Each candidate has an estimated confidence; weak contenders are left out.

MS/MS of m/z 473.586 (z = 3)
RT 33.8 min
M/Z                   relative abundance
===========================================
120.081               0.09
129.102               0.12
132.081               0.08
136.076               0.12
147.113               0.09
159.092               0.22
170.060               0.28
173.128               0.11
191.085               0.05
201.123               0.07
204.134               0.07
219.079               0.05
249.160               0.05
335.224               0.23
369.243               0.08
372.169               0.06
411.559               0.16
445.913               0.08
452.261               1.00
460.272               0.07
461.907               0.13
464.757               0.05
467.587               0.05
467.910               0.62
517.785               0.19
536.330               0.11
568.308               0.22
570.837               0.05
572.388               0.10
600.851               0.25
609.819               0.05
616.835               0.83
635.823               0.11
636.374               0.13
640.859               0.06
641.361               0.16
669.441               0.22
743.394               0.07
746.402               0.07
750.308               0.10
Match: WPTDSYPVGKLR
ID confidence: almost certain, 99%
Calculated monoisotopic mass: 1417.7354 Da | Matched intensity: 47% | Bonds covered: 6 of 11 | Precursor neutral mass: 1417.736 Da | Stretches of unproven order: S5-Y6, V8-R12
Assignments: 136.076 is imm. Y, 159.092 is imm. W, 335.224 is y6^2, 411.559 is y11^3, 460.272 is y8^2, 467.587 is prec-H2O^3, 467.910 is prec-NH3^3, 517.785 is y9^2, 568.308 is y10^2, 572.388 is y5, 616.835 is y11^2, 669.441 is y6, 750.308 is b6

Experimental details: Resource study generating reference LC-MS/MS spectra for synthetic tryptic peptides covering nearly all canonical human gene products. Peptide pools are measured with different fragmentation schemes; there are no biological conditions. Sample details: run type: standard. MS2 fragmentation method: HCD. No biological sample was used; the peptides were synthesised.